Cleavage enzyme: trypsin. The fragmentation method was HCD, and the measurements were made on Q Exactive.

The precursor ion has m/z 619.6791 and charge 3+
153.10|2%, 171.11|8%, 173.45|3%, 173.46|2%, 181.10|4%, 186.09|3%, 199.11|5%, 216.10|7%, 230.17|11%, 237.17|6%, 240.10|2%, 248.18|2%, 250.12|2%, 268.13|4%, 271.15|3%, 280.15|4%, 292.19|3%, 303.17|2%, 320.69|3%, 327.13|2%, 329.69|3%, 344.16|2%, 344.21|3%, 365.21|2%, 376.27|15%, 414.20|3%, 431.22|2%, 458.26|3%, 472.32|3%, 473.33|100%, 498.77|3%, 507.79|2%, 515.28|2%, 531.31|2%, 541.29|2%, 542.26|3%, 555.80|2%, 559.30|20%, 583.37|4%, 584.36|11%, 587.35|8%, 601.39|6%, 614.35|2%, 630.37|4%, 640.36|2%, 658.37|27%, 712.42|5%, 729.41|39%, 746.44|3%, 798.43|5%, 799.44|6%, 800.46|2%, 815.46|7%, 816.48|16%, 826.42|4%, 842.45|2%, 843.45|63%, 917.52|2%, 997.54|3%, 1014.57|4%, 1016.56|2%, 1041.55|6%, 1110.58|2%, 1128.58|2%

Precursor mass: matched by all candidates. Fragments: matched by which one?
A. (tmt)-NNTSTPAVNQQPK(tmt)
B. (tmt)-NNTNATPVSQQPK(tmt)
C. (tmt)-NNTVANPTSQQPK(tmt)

C = (tmt)-NNTVANPTSQQPK(tmt).

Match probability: 0.99
Peak identities: 171.11 int. VA, 181.10 int. PT-H2O, 186.09 int. AN, 199.11 int. PT, 216.10 int. NT, 230.17 cleaved tag, 237.17 y2^2, 344.16 int. SQQ, 344.21 b1, 376.27 y1, 414.20 int. PTSQ, 458.26 b2, 473.33 y2, 507.79 y7^2, 531.31 a3, 541.29 b3-H2O, 559.30 b3, 583.37 y3-H2O, 584.36 y3-NH3, 601.39 y3, 640.36 b4-H2O, 658.37 b4, 712.42 y4-NH3, 729.41 b5, 799.44 y5-NH3, 815.46 a6, 816.48 y5, 826.42 b6-NH3, 843.45 b6, 917.52 y6, 1014.57 y7, 1041.55 b8, 1110.58 b9-H2O, 1128.58 b9